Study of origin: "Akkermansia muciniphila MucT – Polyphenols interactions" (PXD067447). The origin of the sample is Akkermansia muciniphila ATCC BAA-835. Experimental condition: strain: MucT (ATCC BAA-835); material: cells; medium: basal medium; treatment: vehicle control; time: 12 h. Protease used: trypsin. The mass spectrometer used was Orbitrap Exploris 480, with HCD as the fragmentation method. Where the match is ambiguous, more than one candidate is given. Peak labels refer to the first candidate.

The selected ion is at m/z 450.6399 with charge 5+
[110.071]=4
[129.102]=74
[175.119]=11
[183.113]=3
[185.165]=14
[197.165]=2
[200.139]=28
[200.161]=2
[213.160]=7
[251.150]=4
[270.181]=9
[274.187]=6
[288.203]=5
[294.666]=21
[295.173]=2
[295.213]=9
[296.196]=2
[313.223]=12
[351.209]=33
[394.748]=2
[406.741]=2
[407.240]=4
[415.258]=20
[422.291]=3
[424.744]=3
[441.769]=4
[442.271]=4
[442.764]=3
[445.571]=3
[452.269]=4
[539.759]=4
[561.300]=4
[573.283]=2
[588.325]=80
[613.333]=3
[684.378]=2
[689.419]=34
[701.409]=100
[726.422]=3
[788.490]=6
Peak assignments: 573.28 = y5+, 613.33 = y11++, 313.22 = b3+, 442.27 = b4+, 684.38 = b6+, 406.74 = b7++, 561.30 = b10++, 129.10 = y1-H2O+, 295.21 = b3-H2O+, 296.20 = b3-NH3+
Peptide: LAKEQNKPDPLANEKPAEEK [fairly confident]
Mods: none
Molecular formula: C97H161N27O34
Calculated monoisotopic mass: 2248.1699 Da
Precursor mass error: -3.0 ppm
Explained intensity: 22%
From protein: Carboxyl-terminal protease (Amuc_1631, B2UM07)
Species: Akkermansia muciniphila